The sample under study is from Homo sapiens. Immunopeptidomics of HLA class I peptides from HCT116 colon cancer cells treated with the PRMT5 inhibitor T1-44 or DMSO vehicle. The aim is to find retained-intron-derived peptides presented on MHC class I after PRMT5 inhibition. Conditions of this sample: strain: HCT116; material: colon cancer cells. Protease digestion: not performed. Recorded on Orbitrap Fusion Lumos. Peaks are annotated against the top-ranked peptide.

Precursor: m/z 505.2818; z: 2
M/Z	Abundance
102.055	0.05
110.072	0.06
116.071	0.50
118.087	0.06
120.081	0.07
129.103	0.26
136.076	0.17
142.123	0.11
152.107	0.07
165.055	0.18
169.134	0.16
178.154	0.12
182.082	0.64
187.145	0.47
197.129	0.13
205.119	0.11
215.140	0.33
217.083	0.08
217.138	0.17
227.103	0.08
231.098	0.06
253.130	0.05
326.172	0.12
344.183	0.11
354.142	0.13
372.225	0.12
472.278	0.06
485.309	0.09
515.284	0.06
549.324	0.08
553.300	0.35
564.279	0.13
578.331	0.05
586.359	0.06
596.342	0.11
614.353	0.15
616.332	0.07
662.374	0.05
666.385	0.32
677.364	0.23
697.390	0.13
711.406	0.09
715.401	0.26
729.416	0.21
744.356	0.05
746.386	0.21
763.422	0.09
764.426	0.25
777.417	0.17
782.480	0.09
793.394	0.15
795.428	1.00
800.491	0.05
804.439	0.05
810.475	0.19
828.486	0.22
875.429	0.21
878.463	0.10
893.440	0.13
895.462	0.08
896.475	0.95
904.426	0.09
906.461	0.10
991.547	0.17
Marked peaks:
y1 182.082
y5 553.300
y6 666.385
y7 795.428
y8 896.475
b2 215.140
b3 344.183
b7 729.416
b8 828.486
y7-H2O 777.417
y8-H2O 878.463
b2-H2O 197.129
b3-H2O 326.172
b7-H2O 711.406
b8-H2O 810.475
a2 187.145
a8 800.491
int. TE 231.098
int. KGSV 372.225
int. TEIK 472.278
immonium E 102.055
immonium Y 136.076
Hits:
* LTEIKGSVY, probability 0.99
Mods: none
Elemental formula: C46H76N10O15
Monoisotopic mass: 1008.5492 Da
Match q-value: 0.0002
Protein match: Zinc finger-containing ubiquitin peptidase 1 (ZUP1, Q96AP4)
Protein's organism: Homo sapiens
Neutral mass: 1008.549 Da